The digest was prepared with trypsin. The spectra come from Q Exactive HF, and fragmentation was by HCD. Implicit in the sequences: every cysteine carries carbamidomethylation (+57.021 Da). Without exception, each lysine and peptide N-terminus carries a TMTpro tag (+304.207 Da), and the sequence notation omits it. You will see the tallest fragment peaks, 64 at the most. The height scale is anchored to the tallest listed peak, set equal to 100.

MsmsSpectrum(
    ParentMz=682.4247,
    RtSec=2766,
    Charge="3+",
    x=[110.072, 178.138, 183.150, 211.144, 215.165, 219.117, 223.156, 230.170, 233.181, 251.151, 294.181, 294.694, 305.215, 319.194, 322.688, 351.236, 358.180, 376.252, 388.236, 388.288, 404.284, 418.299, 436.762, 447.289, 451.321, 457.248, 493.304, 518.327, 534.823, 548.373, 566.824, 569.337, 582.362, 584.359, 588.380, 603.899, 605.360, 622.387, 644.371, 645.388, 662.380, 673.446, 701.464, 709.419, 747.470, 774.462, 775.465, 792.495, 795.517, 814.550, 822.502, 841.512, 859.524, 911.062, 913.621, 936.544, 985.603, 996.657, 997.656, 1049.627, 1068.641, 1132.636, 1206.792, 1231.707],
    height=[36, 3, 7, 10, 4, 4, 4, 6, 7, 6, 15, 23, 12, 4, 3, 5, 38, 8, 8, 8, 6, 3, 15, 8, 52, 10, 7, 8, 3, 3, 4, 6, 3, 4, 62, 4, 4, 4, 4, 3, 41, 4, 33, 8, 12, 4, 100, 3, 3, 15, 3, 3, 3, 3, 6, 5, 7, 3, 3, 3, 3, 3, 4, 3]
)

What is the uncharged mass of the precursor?
M = (m/z − 1.00728) × 3 = 2044.252 Da.

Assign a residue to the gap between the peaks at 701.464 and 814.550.
A difference of 113.086 is observed; it matches leucine or isoleucine (L/I), residue mass 113.084.

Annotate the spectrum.
110.072,immonium H
183.150,int LP-CO
211.144,int LP
223.156,int IH-CO
251.151,int IH
294.694,y(2)++
305.215,intact tag
351.236,y(3)++
358.180,int PLM(ox)
376.252,b(1)
447.289,b(2)
451.321,y(1)
457.248,int PLM(ox)V
518.327,b(3)
588.380,y(2)
605.360,b(4)
644.371,b(5)-H2O
662.380,b(5)
701.464,y(3)
747.470,a(6)
775.465,b(6)
814.550,y(4)
913.621,y(5)
985.603,b(8)
996.657,y(6)-CH4SO
997.656,y(6)-CH4SO iso1
1068.641,b(9)-CH4SO
1132.636,b(9)
1206.792,y(8)-CH4SO
1231.707,b(10)

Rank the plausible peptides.
1. AAASGLPLM(ox)VIIHK 90%

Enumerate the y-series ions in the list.
y1, y2, y3, y4 and y5.

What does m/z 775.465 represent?
m/z 775.465 is labelled b(6), which refers to the first 6 residues (AAASGL), charge 1+.